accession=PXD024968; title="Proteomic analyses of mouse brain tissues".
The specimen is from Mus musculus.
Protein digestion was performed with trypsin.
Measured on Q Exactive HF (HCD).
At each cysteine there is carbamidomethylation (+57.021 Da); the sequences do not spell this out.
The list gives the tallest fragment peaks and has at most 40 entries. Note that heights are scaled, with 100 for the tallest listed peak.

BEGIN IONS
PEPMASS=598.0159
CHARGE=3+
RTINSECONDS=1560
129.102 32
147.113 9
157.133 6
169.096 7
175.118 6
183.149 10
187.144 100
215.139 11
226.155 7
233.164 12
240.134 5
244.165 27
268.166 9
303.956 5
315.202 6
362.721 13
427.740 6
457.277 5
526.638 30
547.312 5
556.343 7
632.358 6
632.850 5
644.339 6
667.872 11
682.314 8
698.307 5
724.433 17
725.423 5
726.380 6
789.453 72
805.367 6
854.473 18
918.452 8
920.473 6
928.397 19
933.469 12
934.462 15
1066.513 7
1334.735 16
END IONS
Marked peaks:
y1 +K: 147.113
y2 +P: 244.165
y3 +A: 315.202
y5 +AA: 457.277
y6 +V: 556.343
y8 +PA: 724.433
y8(2+): 362.721
y15(2+): 789.453
y15(3+): 526.638
b2 +TI: 215.139
y1-H2O: 129.102
y2-H2O: 226.155
a2: 187.144
int(PA): 169.096
int(AAP): 240.134
int(PAV): 268.166
int(PITREE): 726.380
Likeliest peptide: TIPITREEKPAVAAAPK (fairly confident)
PTMs: none
Molecular formula: C80H138N22O24
Error: +0.2 ppm
Share of listed intensity explained: 64%
Bonds covered: 7 of 16
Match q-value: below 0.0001
Taxon: Mus musculus
Neutral mass: 1791.026 Da